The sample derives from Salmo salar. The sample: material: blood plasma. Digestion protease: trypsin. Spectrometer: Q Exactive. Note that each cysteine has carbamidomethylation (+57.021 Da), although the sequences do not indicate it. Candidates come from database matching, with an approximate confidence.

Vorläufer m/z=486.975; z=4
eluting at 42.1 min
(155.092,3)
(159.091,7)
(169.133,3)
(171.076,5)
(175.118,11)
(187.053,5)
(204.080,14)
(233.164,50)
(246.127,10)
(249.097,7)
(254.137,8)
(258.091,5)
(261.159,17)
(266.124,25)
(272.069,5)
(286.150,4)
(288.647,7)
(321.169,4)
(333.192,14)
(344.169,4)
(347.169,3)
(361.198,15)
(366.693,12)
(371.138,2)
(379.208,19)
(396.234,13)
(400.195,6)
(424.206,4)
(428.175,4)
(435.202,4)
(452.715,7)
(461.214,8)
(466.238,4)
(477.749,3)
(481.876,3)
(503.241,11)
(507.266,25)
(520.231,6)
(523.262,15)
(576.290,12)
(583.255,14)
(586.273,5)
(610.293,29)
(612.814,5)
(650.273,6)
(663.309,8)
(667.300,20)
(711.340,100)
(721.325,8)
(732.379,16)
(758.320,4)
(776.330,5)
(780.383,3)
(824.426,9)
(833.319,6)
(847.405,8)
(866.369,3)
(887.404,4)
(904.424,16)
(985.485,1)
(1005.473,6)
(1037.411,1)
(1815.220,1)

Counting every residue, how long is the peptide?
Number of residues: 16.

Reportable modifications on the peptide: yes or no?
Yes. Mods: deamidation on N10.

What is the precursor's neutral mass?
Mass (neutral) 1943.871 Da, computed as (m/z − 1.00728) × 4.

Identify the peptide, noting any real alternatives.
1) HQLQCLCTGN[Deamidated]GRGEWK (confidence 0.99)

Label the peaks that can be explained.
159.091: imm. W; 249.097: b2-NH3; 254.137: b4++; 266.124: b2; 333.192: y2; 361.198: b3-H2O; 366.693: y6++; 379.208: b3; 400.195: int GRGE; 424.206: y7++; 452.715: y8++; 503.241: y9++; 507.266: b4; 583.255: y10++; 650.273: b5-NH3; 667.300: b5; 732.379: y6; 780.383: b6; 847.405: y7; 887.404: y8-NH3; 904.424: y8; 1005.473: y9